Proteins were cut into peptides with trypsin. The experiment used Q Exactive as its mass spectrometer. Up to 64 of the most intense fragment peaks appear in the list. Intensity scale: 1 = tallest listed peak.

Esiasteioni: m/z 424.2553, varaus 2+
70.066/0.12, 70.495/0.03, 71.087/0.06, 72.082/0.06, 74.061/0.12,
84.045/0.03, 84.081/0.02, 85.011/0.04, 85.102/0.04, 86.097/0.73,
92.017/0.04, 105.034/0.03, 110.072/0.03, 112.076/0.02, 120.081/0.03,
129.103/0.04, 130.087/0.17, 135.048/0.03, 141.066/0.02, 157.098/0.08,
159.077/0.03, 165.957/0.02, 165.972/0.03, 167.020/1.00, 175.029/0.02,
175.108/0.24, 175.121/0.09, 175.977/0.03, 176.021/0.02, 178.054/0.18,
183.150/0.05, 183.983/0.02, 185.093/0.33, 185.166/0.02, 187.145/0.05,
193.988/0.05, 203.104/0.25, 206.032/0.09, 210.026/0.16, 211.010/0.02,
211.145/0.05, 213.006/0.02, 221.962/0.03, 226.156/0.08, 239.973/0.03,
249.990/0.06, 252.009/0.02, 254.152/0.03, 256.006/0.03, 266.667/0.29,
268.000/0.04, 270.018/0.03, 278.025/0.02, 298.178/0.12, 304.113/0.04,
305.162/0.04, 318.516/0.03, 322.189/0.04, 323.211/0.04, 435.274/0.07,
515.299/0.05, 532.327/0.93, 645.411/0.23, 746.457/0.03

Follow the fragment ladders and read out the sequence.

The precursor sits at m/z 424.2553 with charge 2+, so the neutral mass is 846.496 Da.

y series read C-terminus first; origin at water plus a proton (19.018):
y1 175.121: +156.103 = R
y2 322.189: +147.068 = F
y3 435.274: +113.085 = L/I
y4 532.327: +97.053 = P
y5 645.411: +113.084 = L/I
y6 746.457: +101.046 = T
Taking the last y ion from MH+ leaves 101.05 = T

The matched sequence, TTLPLFR, has a theoretical mass of 846.496 Da. These steps cannot tell L from I.

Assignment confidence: near certain
Annotated peaks:
y(1) +R: 175.121
y(2) +F: 322.189
y(3) +L: 435.274
y(4) +P: 532.327
y(4)^2: 266.667
y(5) +L: 645.411
y(5)^2: 323.211
y(6) +T: 746.457
b(2) +TT: 203.104
y(2)-17: 305.162
y(4)-17: 515.299
b(2)-18: 185.093
b(3)-18: 298.178
a(1): 74.061
a(2): 175.108
int. LP-28: 183.150
int. LP: 211.145
immonium P: 70.066
immonium L/I: 86.097
immonium F: 120.081